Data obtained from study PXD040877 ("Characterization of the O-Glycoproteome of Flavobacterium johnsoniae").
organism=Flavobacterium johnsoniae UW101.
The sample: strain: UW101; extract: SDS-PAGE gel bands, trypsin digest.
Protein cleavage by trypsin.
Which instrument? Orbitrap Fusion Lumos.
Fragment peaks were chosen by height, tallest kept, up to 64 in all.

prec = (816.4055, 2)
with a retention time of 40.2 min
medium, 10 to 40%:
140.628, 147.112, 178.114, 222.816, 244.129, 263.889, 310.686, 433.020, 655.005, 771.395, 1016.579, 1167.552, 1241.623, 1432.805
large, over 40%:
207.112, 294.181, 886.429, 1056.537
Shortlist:
1. GVSFGQGIDFSKDFK (99%)
Formula: C75H110N18O23
Protein match: LPS export ABC transporter periplasmic protein LptC (Fjoh_1413, A5FK28)
Protein positions: 154-168
Species: Flavobacterium johnsoniae
Measured neutral mass: 1630.796 Da
Peak annotations:
y1	147.11
b3	244.13
y2	294.18
y6	771.40
y7	886.43
y9	1056.54
y11	1241.62